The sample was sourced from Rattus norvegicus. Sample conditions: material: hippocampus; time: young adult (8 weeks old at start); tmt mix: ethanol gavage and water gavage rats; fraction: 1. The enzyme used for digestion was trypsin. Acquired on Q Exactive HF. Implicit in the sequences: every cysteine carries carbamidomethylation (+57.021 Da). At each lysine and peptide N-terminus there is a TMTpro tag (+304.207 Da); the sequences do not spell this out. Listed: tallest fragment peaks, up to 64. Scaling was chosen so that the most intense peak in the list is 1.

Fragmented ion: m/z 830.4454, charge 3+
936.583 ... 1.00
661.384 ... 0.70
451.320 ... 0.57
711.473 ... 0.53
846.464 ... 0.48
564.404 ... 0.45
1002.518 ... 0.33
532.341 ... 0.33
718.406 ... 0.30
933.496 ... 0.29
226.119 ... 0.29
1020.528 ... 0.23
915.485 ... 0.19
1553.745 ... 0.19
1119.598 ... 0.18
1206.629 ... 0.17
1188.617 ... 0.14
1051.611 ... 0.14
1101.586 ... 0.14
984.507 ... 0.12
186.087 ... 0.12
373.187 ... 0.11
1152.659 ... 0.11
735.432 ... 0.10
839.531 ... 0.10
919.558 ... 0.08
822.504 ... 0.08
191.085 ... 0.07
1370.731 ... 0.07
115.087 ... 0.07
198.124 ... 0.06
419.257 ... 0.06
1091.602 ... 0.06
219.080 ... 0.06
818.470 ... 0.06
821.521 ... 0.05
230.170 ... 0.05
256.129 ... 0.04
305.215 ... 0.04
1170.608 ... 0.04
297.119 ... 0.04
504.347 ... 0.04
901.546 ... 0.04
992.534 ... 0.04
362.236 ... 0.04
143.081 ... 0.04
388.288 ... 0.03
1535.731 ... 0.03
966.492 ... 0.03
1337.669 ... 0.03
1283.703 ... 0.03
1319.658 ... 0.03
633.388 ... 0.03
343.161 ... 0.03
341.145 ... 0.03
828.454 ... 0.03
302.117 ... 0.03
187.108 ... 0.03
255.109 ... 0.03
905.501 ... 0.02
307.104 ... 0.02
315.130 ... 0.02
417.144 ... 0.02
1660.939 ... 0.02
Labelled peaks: 451.32: y1; 564.40: y2; 711.47: y3; 839.53: y4; 936.58: y5; 1051.61: y6; 1152.66: y7; 1283.70: y8; 1370.73: y9; 362.24: b1; 419.26: b2; 532.34: b3; 661.38: b4; 718.41: b5; 846.46: b6; 933.50: b7; 1020.53: b8; 1119.60: b9; 1206.63: b10; 1337.67: b11; 1553.75: b13; 821.52: y4-H2O; 822.50: y4-NH3; 919.56: y5-NH3; 828.45: b6-H2O; 915.49: b7-H2O; 1002.52: b8-H2O; 1101.59: b9-H2O; 1188.62: b10-H2O; 1319.66: b11-H2O; 1535.73: b13-H2O; 504.35: a3; 633.39: a4; 818.47: a6; 905.50: a7; 992.53: a8; 1091.60: a9; 186.09: int. GQ; 187.11: int. SV; 191.09: int. SM-CO; 198.12: int. PQ-CO; 219.08: int. SM; 226.12: int. PQ; 297.12: int. EGQ-H2O; 315.13: int. EGQ; 341.15: int. DPQ; 373.19: int. PQF; 305.22: tag ion
Best hit: GGLEGQSSVSMTDPQFLK (0.99)
Chemical formula: C96[13C]14H179N23[15N]4O35S | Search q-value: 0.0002 | Neutral mass: 2488.314 Da